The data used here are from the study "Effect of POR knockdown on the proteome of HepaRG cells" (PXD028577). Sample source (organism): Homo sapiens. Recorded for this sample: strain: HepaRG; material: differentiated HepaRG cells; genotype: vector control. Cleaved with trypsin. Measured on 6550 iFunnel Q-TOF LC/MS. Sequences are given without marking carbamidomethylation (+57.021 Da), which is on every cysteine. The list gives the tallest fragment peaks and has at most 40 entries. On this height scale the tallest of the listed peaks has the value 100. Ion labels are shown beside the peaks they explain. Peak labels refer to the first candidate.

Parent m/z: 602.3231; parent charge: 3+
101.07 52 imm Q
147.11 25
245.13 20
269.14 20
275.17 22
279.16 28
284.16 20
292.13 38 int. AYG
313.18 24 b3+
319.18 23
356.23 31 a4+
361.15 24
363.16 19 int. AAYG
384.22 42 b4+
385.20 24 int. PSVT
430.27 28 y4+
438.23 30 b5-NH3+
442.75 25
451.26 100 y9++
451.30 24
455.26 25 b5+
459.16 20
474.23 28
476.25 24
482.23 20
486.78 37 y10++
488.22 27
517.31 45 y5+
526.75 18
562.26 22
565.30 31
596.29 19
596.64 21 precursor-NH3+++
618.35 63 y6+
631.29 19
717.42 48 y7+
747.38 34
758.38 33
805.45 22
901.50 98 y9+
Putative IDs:
#1 ALQAAYGASAPSVTSAALR | 99%
Chemical formula: C78H129N23O26 | Monoisotopic mass: 1803.9479 Da | Precursor mass error: -0.2 ppm | Share of listed intensity explained: 57% | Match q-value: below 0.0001 | Species: Homo sapiens | Observed mass: 1803.947 Da | Order taken from the database: A1-Q3, Y6-S9, P11-S12, A16-R19